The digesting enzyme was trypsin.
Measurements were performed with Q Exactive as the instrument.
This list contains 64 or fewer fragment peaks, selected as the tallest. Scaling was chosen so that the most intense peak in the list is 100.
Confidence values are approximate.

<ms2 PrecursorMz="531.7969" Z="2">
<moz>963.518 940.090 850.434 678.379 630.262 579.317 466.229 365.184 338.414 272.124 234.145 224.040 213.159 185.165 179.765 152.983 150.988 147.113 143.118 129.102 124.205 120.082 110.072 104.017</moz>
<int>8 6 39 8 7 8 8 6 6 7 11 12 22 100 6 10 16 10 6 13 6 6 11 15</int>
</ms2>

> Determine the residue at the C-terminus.
Lysine [K].

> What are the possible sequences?
#1 VLGDVITMSK (99%)

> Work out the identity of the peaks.
185.165: a2 | 850.434: y8 | 213.159: b2 | 129.102: y1-18 | 234.145: y2 | 147.113: y1 | 466.229: y4 | 579.317: y5 | 963.518: y9 | 678.379: y6 | 272.124: internal-GDV | 365.184: y3

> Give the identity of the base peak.
The identity of the m/z 185.165 peak is a2: the first 2 residues (VL), charge 1+, minus CO.

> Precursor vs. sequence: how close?
The m/z calculates to 531.7968, so the error is +0.2 ppm.

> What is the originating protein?
RsbT antagonist protein RsbS (rsbS, P42410), residues 64 to 73.

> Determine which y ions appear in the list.
y1, y2, y3, y4, y5, y6, y8 and y9.